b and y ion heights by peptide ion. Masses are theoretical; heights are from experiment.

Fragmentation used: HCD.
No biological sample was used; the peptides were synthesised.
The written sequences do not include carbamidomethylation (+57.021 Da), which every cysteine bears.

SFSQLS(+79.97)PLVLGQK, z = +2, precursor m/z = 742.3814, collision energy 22
147.113 16 y1+
235.108 27 b2+
275.171 4 y2+
322.140 8 b3+
332.193 62 y3+
445.277 100 y4+
450.198 23 b4+
544.345 15 y5+
563.282 38 b5+
581.815 18 y10++
625.331 95 y11++
698.865 10 y12++
754.482 58 y7+
921.481 93 y8+
940.418 4 b8+
1034.565 62 y9+
1039.486 19 b9+
1152.570 16 b10+
1249.655 23 y11+
1337.650 8 b12+

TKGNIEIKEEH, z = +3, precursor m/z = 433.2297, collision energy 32
156.077 100 y1+
230.150 18 b2+
285.119 51 y2+
328.174 36 y5++
401.214 18 b4+
414.162 41 y3+
449.237 26 y7++
514.298 31 b5+
534.770 63 y9++
542.257 78 y4+
598.817 18 y10++
643.341 18 b6+
655.341 83 y5+
784.384 69 y6+
897.468 20 y7+

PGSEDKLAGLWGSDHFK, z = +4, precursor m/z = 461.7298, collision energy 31
147.113 17 y1+
155.081 13 b2+
216.124 2 y3++
242.114 5 b3+
294.181 13 y2+
307.643 2 b6++
317.153 7 y5++
345.664 12 y6++
364.185 8 b7++
371.156 10 b4+
399.703 4 b8++
428.214 10 b9++
431.240 16 y3+
438.704 14 y7++
484.756 7 b10++
486.183 25 b5+
523.756 6 y9++
546.267 9 y4+
559.275 10 y10++
606.306 4 b12++
614.278 17 b6+
615.817 3 y11++
633.299 19 y5+
690.321 100 y6+
727.362 4 b7+
737.378 2 y13++
855.421 8 b9+
876.400 30 y7+
968.505 3 b10+
1046.505 3 y9+

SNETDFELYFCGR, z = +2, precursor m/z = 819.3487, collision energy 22
175.119 4 y1+
202.082 34 b2+
232.140 20 y2+
331.125 34 b3+
392.171 39 y3+
432.173 19 b4+
539.240 88 y4+
547.199 24 b5+
654.290 1 y10++
694.268 15 b6+
702.303 100 y5+
718.811 12 y11++
775.833 1 y12++
815.387 67 y6+
823.310 23 b7+
936.395 29 b8+
944.429 62 y7+
1091.498 47 y8+
1099.458 25 b9+
1206.525 48 y9+
1246.526 10 b10+
1307.573 51 y10+
1406.557 4 b11+
1436.615 16 y11+
1463.578 1 b12+

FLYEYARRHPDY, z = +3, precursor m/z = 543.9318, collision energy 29
261.160 6 b2+
394.161 1 y3+
539.265 4 y8++
603.786 15 y9++
685.318 100 y10++
741.860 25 y11++

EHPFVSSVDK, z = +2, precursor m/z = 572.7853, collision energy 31
147.113 5 y1+
262.140 6 y2+
267.109 62 b2+
361.208 2 y3+
439.735 11 y8++
448.240 5 y4+
508.264 3 y9++
535.272 11 y5+
634.341 8 y6+
781.409 9 y7+
878.462 100 y8+

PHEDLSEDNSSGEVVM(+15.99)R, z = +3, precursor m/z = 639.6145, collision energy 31
175.119 10 y1+
235.119 34 b2+
260.649 2 y4++
322.154 17 y2+
364.162 4 b3+
421.223 53 y3+
462.191 13 b8++
479.188 23 b4+
519.212 17 b9++
520.291 62 y4+
562.728 30 b10++
592.273 34 b5+
649.334 25 y5+
679.305 24 b6+
699.276 8 b13++
706.355 100 y6+
793.387 66 y7+
808.347 27 b7+
880.419 25 y8+
923.374 41 b8+
994.462 3 y9+
1037.417 25 b9+
1109.489 3 y10+
1124.449 4 b10+
1397.545 4 b13+

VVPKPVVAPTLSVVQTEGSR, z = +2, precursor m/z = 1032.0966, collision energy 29
199.144 3 b2+
296.197 5 b3+
319.172 2 y3+
424.292 1 b4+
521.345 10 b5+
620.413 2 b6+
637.341 1 y12++
672.859 1 y13++
677.321 1 y6+
719.481 2 b7+
776.390 2 y7+
790.519 5 b8+
820.454 24 y16++
884.502 4 y17++
933.028 100 y18++
962.490 3 y9+
982.562 4 y19++
1273.675 32 y12+
1344.712 16 y13+
1443.780 7 y14+
1639.901 35 y16+

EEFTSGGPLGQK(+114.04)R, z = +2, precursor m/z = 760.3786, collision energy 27
175.119 17 y1+
259.092 32 b2+
406.161 15 b3+
406.741 6 y6++
417.257 13 y2+
507.209 9 b4+
507.278 9 y9++
545.315 8 y3+
557.802 31 y10++
602.337 52 y4+
631.336 55 y11++
708.284 6 b7+
812.474 58 y6+
869.495 45 y7+
926.517 91 y8+
1013.549 100 y9+
1114.596 52 y10+
1261.665 16 y11+
1345.638 6 b12+

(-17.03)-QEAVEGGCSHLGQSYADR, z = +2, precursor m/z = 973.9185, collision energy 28
175.119 37 y1+
241.082 1 b2+
290.146 10 y2+
312.119 14 b3+
361.183 17 y3+
411.187 33 b4+
523.754 7 y9++
524.246 16 y4+
540.230 13 b5+
567.270 4 y10++
597.251 6 b6+
611.278 32 y5+
647.286 10 y11++
654.273 7 b7+
675.796 18 y12++
704.307 77 y13++
739.337 12 y6+
768.828 51 y14++
796.358 100 y7+
814.304 1 b8+
818.363 20 y15++
853.881 19 y16++
909.442 50 y8+
1038.395 38 b10+
1046.501 26 y9+
1133.533 21 y10+
1151.479 32 b11+
1208.500 7 b12+
1293.564 6 y11+
1336.559 13 b13+
1350.586 8 y12+
1407.607 24 y13+
1423.591 3 b14+
1536.650 16 y14+
1586.654 3 b15+
1772.718 10 b17+

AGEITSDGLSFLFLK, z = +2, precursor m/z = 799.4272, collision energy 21
129.066 7 b2+
147.113 14 y1+
258.108 69 b3+
260.197 20 y2+
371.193 49 b4+
407.265 31 y3+
472.240 34 b5+
520.349 14 y4+
559.272 10 b6+
614.335 3 y11++
667.418 14 y5+
670.877 19 y12++
674.299 20 b7+
731.321 5 b8+
735.398 7 y13++
754.450 37 y6+
763.909 3 y14++
844.405 16 b9+
867.534 8 y7+
924.555 34 y8+
931.437 6 b10+
1039.582 31 y9+
1078.505 4 b11+
1126.614 71 y10+
1191.589 11 b12+
1227.662 100 y11+
1338.658 8 b13+
1340.746 13 y12+
1451.742 5 b14+